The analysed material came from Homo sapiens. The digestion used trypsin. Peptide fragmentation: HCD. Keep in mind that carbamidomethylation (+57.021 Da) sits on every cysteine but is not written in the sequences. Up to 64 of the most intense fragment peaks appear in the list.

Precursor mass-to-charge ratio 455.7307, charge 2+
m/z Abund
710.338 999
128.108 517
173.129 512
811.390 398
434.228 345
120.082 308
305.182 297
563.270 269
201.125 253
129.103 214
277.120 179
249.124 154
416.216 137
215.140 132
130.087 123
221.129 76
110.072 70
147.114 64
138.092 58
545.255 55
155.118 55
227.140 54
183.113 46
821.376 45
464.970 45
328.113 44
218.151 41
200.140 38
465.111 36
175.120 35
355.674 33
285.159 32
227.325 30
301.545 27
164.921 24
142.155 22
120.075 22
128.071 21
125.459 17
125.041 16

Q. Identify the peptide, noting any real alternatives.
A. VTFEESAK, near certain

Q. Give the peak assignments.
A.
  710.338 y6
  173.129 a2
  811.390 y7
  434.228 y4
  120.082 F immonium
  305.182 y3
  563.270 y5
  201.125 b2
  129.103 y1-H2O
  277.120 int. FE
  249.124 int. TF
  416.216 y4-H2O
  130.087 y1-NH3
  221.129 int. TF-CO
  147.114 y1
  545.255 y5-H2O
  183.113 b2-H2O
  218.151 y2
  200.140 y2-H2O
  355.674 y6++

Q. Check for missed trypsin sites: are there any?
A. Zero missed sites.